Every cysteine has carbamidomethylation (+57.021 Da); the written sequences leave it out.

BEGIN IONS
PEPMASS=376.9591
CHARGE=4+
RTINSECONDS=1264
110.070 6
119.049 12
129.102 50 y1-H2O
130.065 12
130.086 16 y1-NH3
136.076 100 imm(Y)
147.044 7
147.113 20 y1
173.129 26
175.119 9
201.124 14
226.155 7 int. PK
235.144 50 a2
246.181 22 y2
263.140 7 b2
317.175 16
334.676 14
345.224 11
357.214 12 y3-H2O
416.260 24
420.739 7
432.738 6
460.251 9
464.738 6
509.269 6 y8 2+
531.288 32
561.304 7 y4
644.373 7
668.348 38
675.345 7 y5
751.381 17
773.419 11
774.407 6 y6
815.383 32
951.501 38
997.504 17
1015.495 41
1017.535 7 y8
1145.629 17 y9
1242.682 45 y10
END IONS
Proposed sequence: YVPKDKVNWEVK
Match confidence: 99%
Modified residues: none; Formula: C71H109N17O19; Theoretical neutral mass: 1503.8086 Da; Error: -0.8 ppm; Matched intensity: 48%; Backbone bonds with an ion: 8 of 11; Protein: Phosphoacetylglucosamine mutase (SMACR_05188, A0A8S8ZSI7); Residues: 233-244; Order taken from the database: Y1-V2, D5-K6, W9-E10
Probable second peptide in the scan: ISLM(ox)HDGLAR, 3+, precursor 376.87. Ions: y1 175.119, b2 201.124, y4 416.260, y5 531.288, y6 668.348, y7 815.383, y9 1015.495

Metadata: Sample species: Sordaria macrospora. The sample: strain: R19027 (wild type); genotype: wild type; genome: PRJNA391581; material: mycelium; time: 7 days; medium: BMM liquid medium; method: trypsin digestion, pH 8. The sample was digested using trypsin.